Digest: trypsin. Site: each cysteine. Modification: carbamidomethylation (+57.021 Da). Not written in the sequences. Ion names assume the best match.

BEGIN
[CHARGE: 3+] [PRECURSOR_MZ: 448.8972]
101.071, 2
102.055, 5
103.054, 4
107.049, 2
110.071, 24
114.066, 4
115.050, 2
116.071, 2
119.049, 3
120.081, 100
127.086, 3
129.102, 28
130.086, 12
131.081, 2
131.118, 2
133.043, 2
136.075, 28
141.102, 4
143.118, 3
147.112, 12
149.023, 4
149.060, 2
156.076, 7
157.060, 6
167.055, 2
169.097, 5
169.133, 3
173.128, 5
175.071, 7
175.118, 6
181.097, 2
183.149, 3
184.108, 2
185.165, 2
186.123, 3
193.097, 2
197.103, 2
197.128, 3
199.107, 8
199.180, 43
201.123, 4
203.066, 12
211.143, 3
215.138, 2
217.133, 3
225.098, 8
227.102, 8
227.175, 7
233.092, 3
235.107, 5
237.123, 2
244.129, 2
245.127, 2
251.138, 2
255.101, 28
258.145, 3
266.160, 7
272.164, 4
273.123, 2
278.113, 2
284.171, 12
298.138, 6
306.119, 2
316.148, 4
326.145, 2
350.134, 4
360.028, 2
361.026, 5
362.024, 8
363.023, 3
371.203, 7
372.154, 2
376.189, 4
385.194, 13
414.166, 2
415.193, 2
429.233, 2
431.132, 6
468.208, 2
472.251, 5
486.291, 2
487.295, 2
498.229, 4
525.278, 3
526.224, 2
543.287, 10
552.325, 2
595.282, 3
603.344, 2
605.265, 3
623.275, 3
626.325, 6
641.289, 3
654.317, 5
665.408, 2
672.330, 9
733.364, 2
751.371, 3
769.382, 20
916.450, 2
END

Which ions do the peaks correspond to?
y1 147.112; y2 284.171; y3 371.203; y4 472.251; y5 543.287; y6 672.330; y7 769.382; y7^2 385.194; y8 916.450; b2 227.175; b4 429.233; y1-18 129.102; y1-17 130.086; y2-18 266.160; y5-18 525.278; y6-18 654.317; y7-18 751.371; y7-18^2 376.189; a2 199.180; internal IS-28 173.128; internal SD-28 175.071; internal SH-28 197.103; internal PE-28 199.107; internal IS 201.123; internal SD 203.066; internal FP-28 217.133; internal SH 225.098; internal PE 227.102; internal FP 245.127; internal PEA 298.138; internal ISD 316.148; internal TSH 326.145; internal SDF 350.134; internal PEATSH 623.275; immonium E 102.055; immonium H 110.071; immonium F 120.081

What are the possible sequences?
- LISDFPEATSHK (99%)